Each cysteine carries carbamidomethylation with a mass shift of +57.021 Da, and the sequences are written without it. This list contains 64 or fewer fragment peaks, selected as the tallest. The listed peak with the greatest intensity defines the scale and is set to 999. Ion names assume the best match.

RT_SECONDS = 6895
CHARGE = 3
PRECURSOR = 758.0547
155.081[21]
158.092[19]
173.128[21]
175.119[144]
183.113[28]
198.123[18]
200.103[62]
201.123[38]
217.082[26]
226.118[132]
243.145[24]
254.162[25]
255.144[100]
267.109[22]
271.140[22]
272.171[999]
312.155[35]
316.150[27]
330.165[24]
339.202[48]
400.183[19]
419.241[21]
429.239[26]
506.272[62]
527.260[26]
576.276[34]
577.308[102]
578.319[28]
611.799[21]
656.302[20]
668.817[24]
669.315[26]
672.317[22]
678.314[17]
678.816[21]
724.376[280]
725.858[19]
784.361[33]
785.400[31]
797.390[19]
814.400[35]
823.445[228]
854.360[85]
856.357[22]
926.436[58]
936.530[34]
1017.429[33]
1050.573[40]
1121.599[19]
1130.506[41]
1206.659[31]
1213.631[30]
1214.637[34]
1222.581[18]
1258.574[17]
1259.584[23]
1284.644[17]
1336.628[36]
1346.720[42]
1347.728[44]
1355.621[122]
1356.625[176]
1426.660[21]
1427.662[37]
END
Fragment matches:
ion	m/z
y1	175.119
y2	272.171
y3	419.241
y4	506.272
y5	577.308
y6	724.376
y7	823.445
y8	936.530
y9	1050.573
y10	1121.599
y12	1346.720
b3	200.103
b4	271.140
b5	400.183
b8	797.390
b9	926.436
b11 2+	576.276
b12	1222.581
b12 2+	611.799
b13	1336.628
b13 2+	668.817
y1-NH3	158.092
y2-H2O	254.162
y2-NH3	255.144
a4	243.145
internal-PQ-CO	198.123
internal-PQ	226.118
internal-HE	267.109
internal-EFLH	527.260
b13 2+ isotope	669.315
y12 isotope	1347.728
First choice: AAGAEFLHEPQANIVFASFPR, probability 0.99
Formula: C105H154N28O29 | Calculated mass: 2271.1437 Da | Backbone bonds with an ion: 15 of 20 | Protein's organism: Ruegeria pomeroyi

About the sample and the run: The study covers Alteromonas macleodii and Ruegeria pomeroyi DSS-3. Digestion: trypsin. MS/MS acquired on Orbitrap Fusion.